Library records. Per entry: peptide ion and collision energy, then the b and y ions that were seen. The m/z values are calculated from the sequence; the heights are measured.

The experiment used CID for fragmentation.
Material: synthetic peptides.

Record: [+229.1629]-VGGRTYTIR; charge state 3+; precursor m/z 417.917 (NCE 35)
175.1190 470 y1
276.6606 12 y4²⁺
288.2030 118 y2
300.1950 447 b4²⁺
327.1845 24 y5²⁺
329.2386 141 b1
350.7188 71 b5²⁺
386.2601 141 b2
389.2507 447 y3
405.2350 47 y6²⁺
432.2505 106 b6²⁺
433.7458 35 y7²⁺
443.2816 200 b3
462.2565 235 y8²⁺
482.7743 811 b7²⁺
539.3163 999 b8²⁺
552.3140 341 y4
653.3617 317 y5
964.5413 59 b7

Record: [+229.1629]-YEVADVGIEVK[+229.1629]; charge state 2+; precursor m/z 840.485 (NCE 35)
376.2757 220 y1
393.2336 60 b1
475.3441 200 y2
494.7975 80 y7²⁺
522.2761 380 b2
530.3160 20 y8²⁺
604.3867 270 y3
621.3445 200 b3
644.3715 40 y10²⁺
692.3817 270 b4
717.4708 60 y4
774.4922 370 y5
807.4086 999 b5
873.5607 649 y6
906.4770 200 b6
963.4985 130 b7
988.5876 170 y7
1059.6248 260 y8
1076.5825 160 b8
1158.6931 150 y9
1205.6251 250 b9
1287.7357 110 y10
1304.6936 110 b10

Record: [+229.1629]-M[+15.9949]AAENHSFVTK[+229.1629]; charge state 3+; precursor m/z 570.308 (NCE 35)
376.2757 269 y1
377.2056 58 b1
448.2427 58 b2
450.2158 634 b6²⁺
474.2792 96 y6²⁺
477.3234 999 y2
493.7318 692 b7²⁺
519.2798 38 b3
531.3007 135 y7²⁺
576.3918 749 y3
616.8002 327 b9²⁺
648.3224 230 b4
666.8591 19 y10²⁺
667.3240 96 b10²⁺
723.4603 960 y4
762.3654 307 b5
810.4922 538 y5
899.4243 38 b6
986.4563 77 b7

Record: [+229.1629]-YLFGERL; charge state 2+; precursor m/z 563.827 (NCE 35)
288.2030 300 y2
393.2336 250 b1
417.2456 10 y3
474.2671 90 y4
498.2792 999 b6²⁺
506.3176 609 b2
621.3355 240 y5
653.3860 330 b3
710.4075 190 b4
734.4196 310 y6
839.4501 769 b5

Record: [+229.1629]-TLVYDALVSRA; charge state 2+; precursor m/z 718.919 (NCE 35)
331.2179 110 b1
333.1881 20 y3
432.2565 20 y4
444.3019 180 b2
543.3704 210 b3
545.3406 120 y5
616.3777 999 y6
674.3953 140 b10²⁺
706.4337 30 b4
731.4046 60 y7
821.4606 879 b5
892.4977 190 b6
894.4680 220 y8
993.5364 160 y9
1005.5818 180 b7
1104.6503 80 b8
1106.6205 160 y10
1191.6823 20 b9

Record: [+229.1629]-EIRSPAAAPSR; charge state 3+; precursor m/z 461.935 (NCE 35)
175.1190 150 y1
262.1510 20 y2
314.7026 569 b3²⁺
335.1876 90 y7²⁺
358.2186 290 b4²⁺
359.2128 509 b1
378.7036 20 y8²⁺
406.7450 30 b5²⁺
430.2408 180 y4
442.2636 90 b6²⁺
456.7541 30 y9²⁺
472.2969 90 b2
477.7821 110 b7²⁺
501.2780 260 y5
513.2961 999 y10²⁺
561.8271 70 b9²⁺
572.3151 140 y6
605.3431 619 b10²⁺
628.3979 30 b3
669.3679 430 y7
756.3999 150 y8
1025.5941 20 b8

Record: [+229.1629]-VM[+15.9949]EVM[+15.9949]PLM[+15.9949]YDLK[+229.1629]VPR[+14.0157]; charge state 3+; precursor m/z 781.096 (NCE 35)
286.1874 110 y2
329.2386 120 b1
371.7605 40 y4²⁺
385.2558 40 y3
428.3025 999 y5²⁺
476.2740 60 b2
485.8160 70 y6²⁺
567.3477 100 y7²⁺
605.3166 130 b3
640.8654 80 y8²⁺
697.4073 70 y9²⁺
704.3850 230 b4
742.5137 260 y4
745.9338 210 y10²⁺
819.4515 80 y11²⁺
851.4204 350 b5
855.5977 80 y5
868.9857 140 y12²⁺
933.5070 90 y13²⁺
948.4732 90 b6
970.6247 90 y6
979.0161 120 b12²⁺
1007.0247 220 y14²⁺
1028.5503 280 b13²⁺
1061.5573 270 b7
1077.0767 20 b14²⁺
1133.6880 90 y7
1280.7234 50 y8
1371.6560 30 b9
1486.6830 140 b10

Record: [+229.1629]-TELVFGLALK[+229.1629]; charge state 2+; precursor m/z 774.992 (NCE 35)
331.2179 100 b1
376.2757 450 y1
460.2605 480 b2
489.3598 370 y2
545.3653 90 y8²⁺
560.3969 420 y3
573.3445 629 b3
672.4130 769 b4
673.4810 350 y4
730.5024 699 y5
819.4814 390 b5
876.5028 370 b6
877.5709 999 y6
976.6393 370 y7
989.5869 370 b7
1060.6240 430 b8
1089.7234 300 y8
1173.7081 210 b9
1218.7659 130 y9